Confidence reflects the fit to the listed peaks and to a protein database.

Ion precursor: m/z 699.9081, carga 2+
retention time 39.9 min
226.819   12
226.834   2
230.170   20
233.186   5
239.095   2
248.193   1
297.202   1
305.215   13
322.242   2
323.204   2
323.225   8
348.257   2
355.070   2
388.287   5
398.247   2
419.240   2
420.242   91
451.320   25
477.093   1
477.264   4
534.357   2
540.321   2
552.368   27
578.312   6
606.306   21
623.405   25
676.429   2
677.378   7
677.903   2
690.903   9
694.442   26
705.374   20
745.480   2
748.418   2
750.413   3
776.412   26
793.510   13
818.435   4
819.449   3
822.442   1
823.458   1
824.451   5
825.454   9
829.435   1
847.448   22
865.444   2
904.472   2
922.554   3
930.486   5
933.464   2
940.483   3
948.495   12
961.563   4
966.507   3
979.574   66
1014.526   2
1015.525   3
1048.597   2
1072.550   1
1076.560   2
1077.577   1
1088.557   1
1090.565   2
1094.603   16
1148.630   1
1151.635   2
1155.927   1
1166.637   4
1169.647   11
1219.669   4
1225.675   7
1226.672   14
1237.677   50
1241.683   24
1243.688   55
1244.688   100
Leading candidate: [TMTpro]-N[Deamidated]GEVAATK[TMTpro] (almost certain)
Elemental formula: C48[13C]14H105N11[15N]4O20
Calculated mass: 1397.8011 Da
Matched intensity: 51%
Neutral mass: 1397.802 Da
Order not fixed by the main ion series: none
Fragment matches:
451.32 → y1 +K[TMTpro]
552.37 → y2 +T
623.41 → y3 +A
694.44 → y4 +A
793.51 → y5 +V
922.55 → y6 +E
979.57 → y7 +G
420.24 → b1 +[TMTpro]-N[Deamidated]
477.26 → b2 +G
606.31 → b3 +E
705.37 → b4 +V
776.41 → b5 +A
847.45 → b6 +A
948.50 → b7 +T
534.36 → y2-H2O
676.43 → y4-H2O
961.56 → y7-H2O
829.44 → b6-H2O
930.49 → b7-H2O
578.31 → a3
677.38 → a4
748.42 → a5
819.45 → a6
690.90 → precursor-H2O 2+
305.22 → whole tag

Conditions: Digestion enzyme: trypsin. The data come from Orbitrap Fusion Lumos.